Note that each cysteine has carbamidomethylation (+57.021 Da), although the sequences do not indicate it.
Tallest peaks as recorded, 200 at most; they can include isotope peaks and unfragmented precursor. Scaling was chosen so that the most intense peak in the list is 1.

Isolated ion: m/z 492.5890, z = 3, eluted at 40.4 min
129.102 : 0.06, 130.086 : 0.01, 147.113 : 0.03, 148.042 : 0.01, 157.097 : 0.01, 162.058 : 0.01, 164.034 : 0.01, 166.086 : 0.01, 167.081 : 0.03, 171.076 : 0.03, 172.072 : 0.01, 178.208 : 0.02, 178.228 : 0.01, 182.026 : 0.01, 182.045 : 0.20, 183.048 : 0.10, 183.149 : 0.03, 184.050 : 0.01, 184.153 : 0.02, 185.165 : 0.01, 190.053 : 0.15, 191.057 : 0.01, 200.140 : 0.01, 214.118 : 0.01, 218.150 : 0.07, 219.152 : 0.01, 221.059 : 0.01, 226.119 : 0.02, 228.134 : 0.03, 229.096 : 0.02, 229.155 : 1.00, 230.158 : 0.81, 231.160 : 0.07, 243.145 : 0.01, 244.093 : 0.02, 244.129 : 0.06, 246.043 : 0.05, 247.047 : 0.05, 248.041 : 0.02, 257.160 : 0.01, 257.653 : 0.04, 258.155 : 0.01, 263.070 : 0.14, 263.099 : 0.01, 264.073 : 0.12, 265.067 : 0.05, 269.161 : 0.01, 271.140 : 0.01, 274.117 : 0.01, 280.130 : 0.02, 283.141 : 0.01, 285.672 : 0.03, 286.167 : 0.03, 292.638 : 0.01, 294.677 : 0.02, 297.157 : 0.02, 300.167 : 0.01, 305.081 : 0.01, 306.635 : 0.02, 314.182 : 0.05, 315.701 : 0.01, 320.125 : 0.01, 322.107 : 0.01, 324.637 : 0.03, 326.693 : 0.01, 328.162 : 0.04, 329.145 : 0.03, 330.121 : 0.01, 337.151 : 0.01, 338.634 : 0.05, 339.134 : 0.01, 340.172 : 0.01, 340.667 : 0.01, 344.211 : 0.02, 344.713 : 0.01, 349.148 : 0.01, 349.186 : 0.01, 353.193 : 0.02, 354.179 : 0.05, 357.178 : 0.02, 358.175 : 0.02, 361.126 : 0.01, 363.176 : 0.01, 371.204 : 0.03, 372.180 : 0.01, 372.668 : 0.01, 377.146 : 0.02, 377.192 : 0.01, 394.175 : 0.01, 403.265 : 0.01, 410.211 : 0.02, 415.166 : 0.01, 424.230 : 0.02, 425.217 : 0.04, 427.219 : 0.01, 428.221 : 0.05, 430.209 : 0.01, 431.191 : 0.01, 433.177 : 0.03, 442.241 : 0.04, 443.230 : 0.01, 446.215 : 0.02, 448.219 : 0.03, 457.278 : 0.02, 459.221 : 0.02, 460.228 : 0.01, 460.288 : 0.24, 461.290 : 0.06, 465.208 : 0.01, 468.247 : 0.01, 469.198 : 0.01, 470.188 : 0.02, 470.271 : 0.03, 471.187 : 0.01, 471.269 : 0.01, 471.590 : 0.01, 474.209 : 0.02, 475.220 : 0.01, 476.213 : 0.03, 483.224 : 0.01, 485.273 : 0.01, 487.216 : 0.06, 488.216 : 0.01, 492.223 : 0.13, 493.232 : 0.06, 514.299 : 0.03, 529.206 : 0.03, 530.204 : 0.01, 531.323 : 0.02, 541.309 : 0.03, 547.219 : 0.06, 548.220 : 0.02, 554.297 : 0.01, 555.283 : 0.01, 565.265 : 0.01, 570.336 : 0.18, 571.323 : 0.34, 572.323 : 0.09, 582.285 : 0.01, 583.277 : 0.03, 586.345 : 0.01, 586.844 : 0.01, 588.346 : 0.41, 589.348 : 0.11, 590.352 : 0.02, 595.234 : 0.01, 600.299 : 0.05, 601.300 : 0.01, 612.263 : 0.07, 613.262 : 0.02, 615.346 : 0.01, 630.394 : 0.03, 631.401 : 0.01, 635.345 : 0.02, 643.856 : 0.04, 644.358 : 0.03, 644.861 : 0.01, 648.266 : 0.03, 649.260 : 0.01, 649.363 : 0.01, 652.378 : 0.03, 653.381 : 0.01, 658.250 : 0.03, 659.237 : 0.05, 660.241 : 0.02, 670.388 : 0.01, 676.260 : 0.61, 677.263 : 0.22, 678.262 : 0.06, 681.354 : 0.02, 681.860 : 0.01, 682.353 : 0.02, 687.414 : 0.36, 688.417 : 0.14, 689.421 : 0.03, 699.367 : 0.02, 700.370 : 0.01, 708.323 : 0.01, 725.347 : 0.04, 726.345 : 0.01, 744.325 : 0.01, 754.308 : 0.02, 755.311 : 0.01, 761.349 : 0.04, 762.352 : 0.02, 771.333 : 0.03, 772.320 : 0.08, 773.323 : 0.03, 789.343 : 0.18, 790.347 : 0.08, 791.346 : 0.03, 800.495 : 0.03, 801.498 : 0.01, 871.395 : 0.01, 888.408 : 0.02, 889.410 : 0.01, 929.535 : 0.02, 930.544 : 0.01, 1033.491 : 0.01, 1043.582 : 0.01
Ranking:
* (+42.01)-M(+15.99)DKNELVQK(+114.04)AK (confident)
Share of listed intensity explained: 52%
Bond coverage: 10 of 10
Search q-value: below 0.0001
Source protein: 14-3-3 protein zeta/delta (YWHAZ, P63104)
Species: Homo sapiens
Assigned peaks: 147.113 -> y1, 218.150 -> y2, 460.288 -> y3, 588.346 -> y4, 294.677 -> y4^2, 687.414 -> y5, 344.211 -> y5^2, 800.495 -> y6, 929.535 -> y7, 1043.582 -> y8, 586.345 -> y9^2, 643.856 -> y10^2, 190.053 -> b1, 305.081 -> b2, 433.177 -> b3, 547.219 -> b4, 676.260 -> b5, 338.634 -> b5^2, 789.343 -> b6, 888.408 -> b7, 129.102 -> y1-H2O, 130.086 -> y1-NH3, 200.140 -> y2-H2O, 570.336 -> y4-H2O, 571.323 -> y4-NH3, 286.167 -> y4-NH3^2, 670.388 -> y5-NH3, 635.345 -> y10-NH3^2, 415.166 -> b3-H2O, 483.224 -> b4-CH4SO, 529.206 -> b4-H2O, 612.263 -> b5-CH4SO, 658.250 -> b5-H2O, 659.237 -> b5-NH3, 330.121 -> b5-NH3^2, 725.347 -> b6-CH4SO, 771.333 -> b6-H2O, 772.320 -> b6-NH3, 871.395 -> b7-NH3, 162.058 -> a1, 648.266 -> a5, 761.349 -> a6, 228.134 -> int(VQ), 243.145 -> int(KN), 244.093 -> int(NE), 244.129 -> int(DK), 314.182 -> int(K(+114.04)A), 357.178 -> int(NEL), 358.175 -> int(DKN), 371.204 -> int(QK(+114.04)), 442.241 -> int(QK(+114.04)A), 470.271 -> int(VQK(+114.04)), 485.273 -> int(KNEL), 487.216 -> int(DKNE), 541.309 -> int(VQK(+114.04)A), 191.057 -> b1 M+1, 219.152 -> y2 M+1, 339.134 -> b5^2 M+1, 344.713 -> y5^2 M+1, 461.290 -> y3 M+1, 488.216 -> int(DKNE) M+1, 548.220 -> b4 M+1, 572.323 -> y4-NH3 M+1, 586.844 -> y9^2 M+1, 589.348 -> y4 M+1, 590.352 -> y4 M+2, 613.262 -> b5-CH4SO M+1, 644.358 -> y10^2 M+1, 644.861 -> y10^2 M+2, 660.241 -> b5-NH3 M+1, 677.263 -> b5 M+1, 678.262 -> b5 M+2, 688.417 -> y5 M+1, 689.421 -> y5 M+2, 726.345 -> b6-CH4SO M+1, 762.352 -> a6 M+1, 773.323 -> b6-NH3 M+1, 790.347 -> b6 M+1, 791.346 -> b6 M+2, 801.498 -> y6 M+1, 889.410 -> b7 M+1, 930.544 -> y7 M+1

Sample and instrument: The sample was prepared from Homo sapiens. Sample details: strain: HEK293T; material: cells; genotype: mysterin wild type overexpression; extract: K-ε-GG ubiquitin remnant peptide enrichment. Digested with trypsin. Instrument used: Orbitrap Fusion Lumos. Fragmentation used: HCD.